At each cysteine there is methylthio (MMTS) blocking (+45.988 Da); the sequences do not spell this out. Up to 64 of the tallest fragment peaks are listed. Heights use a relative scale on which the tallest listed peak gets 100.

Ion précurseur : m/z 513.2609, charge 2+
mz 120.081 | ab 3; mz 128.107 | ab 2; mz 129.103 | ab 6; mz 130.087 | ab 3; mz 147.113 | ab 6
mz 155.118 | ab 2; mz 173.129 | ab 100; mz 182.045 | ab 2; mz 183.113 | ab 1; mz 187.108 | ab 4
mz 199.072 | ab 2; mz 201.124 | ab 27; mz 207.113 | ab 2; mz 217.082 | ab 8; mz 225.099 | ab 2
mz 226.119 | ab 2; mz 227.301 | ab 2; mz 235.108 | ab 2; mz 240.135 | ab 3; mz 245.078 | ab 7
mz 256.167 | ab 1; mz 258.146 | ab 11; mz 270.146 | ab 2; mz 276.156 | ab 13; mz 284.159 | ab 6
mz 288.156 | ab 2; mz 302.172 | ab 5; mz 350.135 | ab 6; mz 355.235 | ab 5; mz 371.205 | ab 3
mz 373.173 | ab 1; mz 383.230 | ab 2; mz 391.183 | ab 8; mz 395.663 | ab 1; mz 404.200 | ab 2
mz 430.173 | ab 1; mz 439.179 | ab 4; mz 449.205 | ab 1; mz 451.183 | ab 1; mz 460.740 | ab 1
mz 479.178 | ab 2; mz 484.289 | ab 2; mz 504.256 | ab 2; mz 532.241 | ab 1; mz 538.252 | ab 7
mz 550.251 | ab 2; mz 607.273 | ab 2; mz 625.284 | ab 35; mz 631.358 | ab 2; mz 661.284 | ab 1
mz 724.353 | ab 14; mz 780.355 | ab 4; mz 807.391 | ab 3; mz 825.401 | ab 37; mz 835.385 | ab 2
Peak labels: [(147.113, "y1"), (276.156, "y2"), (391.183, "y3"), (538.252, "y4"), (625.284, "y5"), (724.353, "y6"), (825.401, "y7"), (201.124, "b2"), (302.172, "b3"), (129.103, "y1-H2O"), (130.087, "y1-NH3"), (258.146, "y2-H2O"), (373.173, "y3-H2O"), (607.273, "y5-H2O"), (807.391, "y7-H2O"), (404.200, "y7-H2O++"), (460.740, "y8-H2O++"), (183.113, "b2-H2O"), (284.159, "b3-H2O"), (383.230, "b4-H2O"), (173.129, "a2"), (504.256, "parent-H2O++"), (187.108, "internal VS"), (207.113, "internal SF-CO"), (217.082, "internal DE-CO"), (235.108, "internal SF"), (245.078, "internal DE"), (270.146, "internal TVS-H2O"), (288.156, "internal TVS"), (350.135, "internal SFD"), (449.205, "internal VSFD"), (479.178, "internal SFDE"), (120.081, "immonium F")]
Assignment: SLTVSFDEK - 99%
Formula: C45H72N10O17 | Order not shown by the fragments: S1-L2

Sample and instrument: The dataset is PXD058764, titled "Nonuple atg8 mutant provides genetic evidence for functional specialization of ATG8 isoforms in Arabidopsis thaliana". Sampled organism(s): Arabidopsis thaliana. The sample: strain: Col-0; material: seedlings, 7-day-old; extract: streptavidin pull-down of biotinylated proteins, on-bead trypsin digest. The digestion used trypsin. Mass spectrometer Orbitrap Exploris 480, fragmentation HCD.